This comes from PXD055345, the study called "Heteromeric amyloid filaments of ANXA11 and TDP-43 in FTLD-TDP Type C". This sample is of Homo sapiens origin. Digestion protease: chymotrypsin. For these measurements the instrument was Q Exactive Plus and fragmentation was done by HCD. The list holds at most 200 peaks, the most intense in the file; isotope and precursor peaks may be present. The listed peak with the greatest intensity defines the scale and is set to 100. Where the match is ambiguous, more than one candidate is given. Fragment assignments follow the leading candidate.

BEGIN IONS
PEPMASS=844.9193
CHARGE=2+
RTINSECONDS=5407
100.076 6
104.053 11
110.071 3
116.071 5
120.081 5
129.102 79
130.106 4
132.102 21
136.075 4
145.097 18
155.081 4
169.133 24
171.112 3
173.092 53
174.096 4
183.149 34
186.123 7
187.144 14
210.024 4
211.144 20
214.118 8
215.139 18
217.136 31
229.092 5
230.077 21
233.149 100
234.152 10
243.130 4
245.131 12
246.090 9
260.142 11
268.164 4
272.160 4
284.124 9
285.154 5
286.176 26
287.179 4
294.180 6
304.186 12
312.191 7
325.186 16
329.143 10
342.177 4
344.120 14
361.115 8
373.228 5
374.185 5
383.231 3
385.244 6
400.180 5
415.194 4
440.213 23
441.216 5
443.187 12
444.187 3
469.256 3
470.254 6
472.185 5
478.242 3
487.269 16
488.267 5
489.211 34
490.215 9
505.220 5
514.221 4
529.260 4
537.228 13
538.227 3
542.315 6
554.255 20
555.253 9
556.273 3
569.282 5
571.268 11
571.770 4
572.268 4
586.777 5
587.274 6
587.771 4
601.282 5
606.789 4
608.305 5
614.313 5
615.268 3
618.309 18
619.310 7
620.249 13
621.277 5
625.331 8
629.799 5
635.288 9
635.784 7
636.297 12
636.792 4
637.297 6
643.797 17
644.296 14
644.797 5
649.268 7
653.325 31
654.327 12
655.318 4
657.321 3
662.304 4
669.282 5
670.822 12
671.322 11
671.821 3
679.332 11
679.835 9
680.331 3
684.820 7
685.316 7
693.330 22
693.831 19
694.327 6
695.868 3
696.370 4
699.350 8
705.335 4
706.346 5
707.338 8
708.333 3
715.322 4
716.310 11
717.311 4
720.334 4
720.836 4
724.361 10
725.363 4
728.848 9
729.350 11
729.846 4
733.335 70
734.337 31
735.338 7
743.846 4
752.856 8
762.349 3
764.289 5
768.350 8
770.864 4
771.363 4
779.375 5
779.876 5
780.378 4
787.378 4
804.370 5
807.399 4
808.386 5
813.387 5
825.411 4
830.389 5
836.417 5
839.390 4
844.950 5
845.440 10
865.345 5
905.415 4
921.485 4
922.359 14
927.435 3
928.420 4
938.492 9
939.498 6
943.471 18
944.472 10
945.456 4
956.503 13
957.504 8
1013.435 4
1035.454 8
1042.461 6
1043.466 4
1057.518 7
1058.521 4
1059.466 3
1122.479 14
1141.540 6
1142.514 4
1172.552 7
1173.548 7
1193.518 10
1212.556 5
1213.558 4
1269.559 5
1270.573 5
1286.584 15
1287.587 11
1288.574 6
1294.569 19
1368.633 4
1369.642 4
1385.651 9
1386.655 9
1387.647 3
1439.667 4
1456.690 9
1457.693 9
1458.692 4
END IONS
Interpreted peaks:
* 132.102 = y1 +L
* 233.149 = y2 +T
* 304.186 = y3 +A
* 956.503 = y9
* 245.131 = b2 +LM
* 373.228 = b3 +K
* 487.269 = b4 +N
* 618.309 = b5 +M
* 733.335 = b6 +D
* 830.389 = b7 +P
* 943.471 = b8 +L
* 1057.518 = b9 +N
* 529.260 = b9++
* 1172.552 = b10 +D
* 586.777 = b10++
* 1286.584 = b11 +N
* 643.797 = b11++
* 1385.651 = b12 +V
* 693.330 = b12++
* 1456.690 = b13 +A
* 728.848 = b13++
* 779.375 = b14++ +T
* 215.139 = y2-H2O
* 286.176 = y3-H2O
* 385.244 = y4-H2O
* 614.313 = y6-H2O
* 938.492 = y9-H2O
* 469.256 = b4-H2O
* 601.282 = b5-NH3
* 715.322 = b6-H2O
* 716.310 = b6-NH3
* 1269.559 = b11-NH3
* 635.288 = b11-NH3++
* 1368.633 = b12-NH3
* 684.820 = b12-NH3++
* 1439.667 = b13-NH3
* 720.334 = b13-NH3++
* 770.864 = b14-NH3++
* 217.136 = a2
* 145.097 = internal AT-CO
* 155.081 = internal AT-H2O
* 171.112 = internal VA
* 173.092 = internal AT
* 183.149 = internal PL-CO
* 186.123 = internal NV-CO
* 211.144 = internal PL
* 214.118 = internal NV
* 230.077 = internal ND
* 246.090 = internal NM
* 260.142 = internal MK
* 272.160 = internal VAT
* 285.154 = internal NVA
* 325.186 = internal PLN
* 329.143 = internal DNV
* 344.120 = internal NDN
* 361.115 = internal NMD
* 374.185 = internal MKN
* 400.180 = internal DNVA
* 440.213 = internal DPLN
* 443.187 = internal NDNV
* 489.211 = internal KNMD
* 554.255 = internal PLNDN
* 653.325 = internal PLNDNV
* 104.053 = immonium M
* 174.096 = internal AT isotope
* 234.152 = y2 isotope
* 287.179 = y3-H2O isotope
* 441.216 = internal DPLN isotope
* 444.187 = internal NDNV isotope
* 490.215 = internal KNMD isotope
* 555.253 = internal PLNDN isotope
* 587.274 = b10++ isotope
* 587.771 = b10++ 2nd isotope
* 619.310 = b5 isotope
* 635.784 = b11-NH3++ isotope
* 644.296 = b11++ isotope
* 644.797 = b11++ 2nd isotope
* 654.327 = internal PLNDNV isotope
* 685.316 = b12-NH3++ isotope
* 693.831 = b12++ isotope
* 694.327 = b12++ 2nd isotope
* 717.311 = b6-NH3 isotope
* 720.836 = b13-NH3++ isotope
* 729.350 = b13++ isotope
* 729.846 = b13++ 2nd isotope
* 734.337 = b6 isotope
* 735.338 = b6 2nd isotope
* 771.363 = b14-NH3++ isotope
* 779.876 = b14++ isotope
* 780.378 = b14++ 2nd isotope
* 939.498 = y9-H2O isotope
* 944.472 = b8 isotope
* 957.504 = y9 isotope
* 1058.521 = b9 isotope
* 1173.548 = b10 isotope
* 1270.573 = b11-NH3 isotope
* 1287.587 = b11 isotope
* 1369.642 = b12-NH3 isotope
* 1386.655 = b12 isotope
* 1387.647 = b12 2nd isotope
* 1457.693 = b13 isotope
* 1458.692 = b13 2nd isotope
Rank 1: LMKNMDPLNDNVATL (99%)
PTMs: none | Explained intensity: 65% | Backbone bonds with an ion: 13 of 14 | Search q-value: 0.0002 | From protein: Myosin-10 (MYH10, P35580) | Residues: 592-606 | Species: Homo sapiens | Order not shown by the fragments: L1-M2